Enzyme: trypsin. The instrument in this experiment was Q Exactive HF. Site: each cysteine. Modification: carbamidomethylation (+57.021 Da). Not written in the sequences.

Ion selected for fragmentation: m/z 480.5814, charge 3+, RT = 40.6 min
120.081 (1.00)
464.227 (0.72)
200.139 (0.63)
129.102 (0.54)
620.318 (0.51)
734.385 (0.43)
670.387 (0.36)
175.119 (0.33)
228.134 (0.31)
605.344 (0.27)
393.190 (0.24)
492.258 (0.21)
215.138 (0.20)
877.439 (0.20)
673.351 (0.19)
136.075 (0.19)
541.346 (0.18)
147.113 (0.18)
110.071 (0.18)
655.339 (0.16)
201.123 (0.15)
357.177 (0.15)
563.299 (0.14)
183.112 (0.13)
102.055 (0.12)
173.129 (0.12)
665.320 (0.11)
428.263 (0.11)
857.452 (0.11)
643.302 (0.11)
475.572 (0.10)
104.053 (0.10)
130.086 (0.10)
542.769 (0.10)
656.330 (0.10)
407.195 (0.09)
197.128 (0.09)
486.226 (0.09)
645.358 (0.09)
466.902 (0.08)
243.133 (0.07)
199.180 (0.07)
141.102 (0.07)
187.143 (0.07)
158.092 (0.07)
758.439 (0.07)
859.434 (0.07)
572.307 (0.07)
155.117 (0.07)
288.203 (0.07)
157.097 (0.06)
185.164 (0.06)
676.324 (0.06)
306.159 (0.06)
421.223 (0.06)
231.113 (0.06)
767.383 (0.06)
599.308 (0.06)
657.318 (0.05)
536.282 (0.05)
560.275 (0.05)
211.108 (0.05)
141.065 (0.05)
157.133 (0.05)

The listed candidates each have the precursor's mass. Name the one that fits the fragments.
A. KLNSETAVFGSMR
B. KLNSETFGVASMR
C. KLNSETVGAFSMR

B, i.e. KLNSETFGVASMR. Looking at matched b and y ions, we get 7 for A, 10 for B and 7 for C.

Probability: 0.99
Interpreted peaks:
mz,ion
175.119,y1 +R
306.159,y2 +M
393.190,y3 +S
464.227,y4 +A
563.299,y5 +V
620.318,y6 +G
767.383,y7 +F
572.307,b5
673.351,b6 +T
877.439,b8 +FG
158.092,y1-NH3
655.339,b6-H2O
859.434,b8-H2O
645.358,a6
228.134,internal GVA
102.055,imm E
104.053,imm M
120.081,imm F